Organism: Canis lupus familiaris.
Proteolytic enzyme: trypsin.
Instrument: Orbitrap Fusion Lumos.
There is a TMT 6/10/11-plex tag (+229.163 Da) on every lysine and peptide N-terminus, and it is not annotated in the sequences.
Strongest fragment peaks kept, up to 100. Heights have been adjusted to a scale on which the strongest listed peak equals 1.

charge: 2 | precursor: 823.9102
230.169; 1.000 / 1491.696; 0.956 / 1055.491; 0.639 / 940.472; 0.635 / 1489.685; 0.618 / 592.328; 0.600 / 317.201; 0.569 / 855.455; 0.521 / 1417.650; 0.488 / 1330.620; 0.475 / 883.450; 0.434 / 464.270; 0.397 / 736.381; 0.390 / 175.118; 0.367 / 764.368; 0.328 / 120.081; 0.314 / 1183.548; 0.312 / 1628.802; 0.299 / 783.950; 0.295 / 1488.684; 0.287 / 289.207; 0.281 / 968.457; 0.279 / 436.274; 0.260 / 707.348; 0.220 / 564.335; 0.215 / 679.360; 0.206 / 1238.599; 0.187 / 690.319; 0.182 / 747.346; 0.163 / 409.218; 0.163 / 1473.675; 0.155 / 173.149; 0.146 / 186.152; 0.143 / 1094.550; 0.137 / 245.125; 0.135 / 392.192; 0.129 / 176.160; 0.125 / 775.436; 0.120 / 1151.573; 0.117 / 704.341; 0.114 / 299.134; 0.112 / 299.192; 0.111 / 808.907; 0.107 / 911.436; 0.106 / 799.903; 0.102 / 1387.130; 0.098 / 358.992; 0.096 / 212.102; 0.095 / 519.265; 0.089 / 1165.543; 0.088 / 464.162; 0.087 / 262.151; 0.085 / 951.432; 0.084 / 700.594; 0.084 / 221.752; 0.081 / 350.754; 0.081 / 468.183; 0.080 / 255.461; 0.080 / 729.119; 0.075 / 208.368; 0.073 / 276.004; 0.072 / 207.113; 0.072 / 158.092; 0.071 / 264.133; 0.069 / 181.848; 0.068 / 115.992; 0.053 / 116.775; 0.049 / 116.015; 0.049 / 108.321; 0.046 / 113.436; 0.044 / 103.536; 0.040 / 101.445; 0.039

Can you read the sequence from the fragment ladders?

Charge 2+ and m/z 823.9102 put the neutral mass of the precursor at 1645.806 Da.

y ions: C-terminus first, starting mass water plus a proton (19.018):
y1 175.118: +156.100 = R
y2 262.151: +87.033 = S
y3 409.218: +147.067 = F
y(n) 707.348: +298.130 = a stretch that the mass alone does not identify
y(n) 764.368: +57.020 = G
y(n) 911.436: +147.068 = F
y(n) 968.457: +57.021 = G
y(n) 1055.491: +87.034 = S
y(n) 1183.548: +128.057 = Q
y(n) 1330.620: +147.072 = F
The whole peptide (MH+) lies 316.19 above the last y ion, matching S with the terminal +229.16

The b-ion series, read from the N-terminus, with a start of 1.007 (one proton):
b1 317.201: +316.194 = S with the terminal +229.16
b2 464.270: +147.069 = F
b3 592.328: +128.058 = Q
b4 679.360: +87.032 = S
b5 736.381: +57.021 = G
b6 883.450: +147.069 = F
b7 940.472: +57.022 = G
b9 1094.550: +154.078 = a mass that would fit G + P
b10 1151.573: +57.023 = G
b11 1238.599: +87.026 = S
Going from the last b ion to the whole peptide (MH+ minus water): 390.20 = a stretch that the mass alone does not identify

Result: SFQSGFG<gap 154.078>GSFSR, incomplete where a mass is shown.

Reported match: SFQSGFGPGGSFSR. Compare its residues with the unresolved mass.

Gap 154.078 -> PG (154.074)
Total: 1645.805 Da calculated, 1645.806 Da from the precursor.

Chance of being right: 0.99
Fragment ions: y1 at 175.118; y2 at 262.151; y3 at 409.218; y7 at 707.348; y8 at 764.368; y9 at 911.436; y10 at 968.457; y11 at 1055.491; y12 at 1183.548; y13 at 1330.620; b1 at 317.201; b2 at 464.270; b3 at 592.328; b4 at 679.360; b5 at 736.381; b6 at 883.450; b7 at 940.472; b9 at 1094.550; b10 at 1151.573; b11 at 1238.599; y1-NH3 at 158.092; y2-NH3 at 245.125; y3-NH3 at 392.192; y7-NH3 at 690.319; y8-NH3 at 747.346; y10-NH3 at 951.432; y12-H2O at 1165.543; a1 at 289.207; a2 at 436.274; a3 at 564.335; a6 at 855.455; internal GPG at 212.102; internal PGGS at 299.134; imm(F) at 120.081; intact tag at 230.169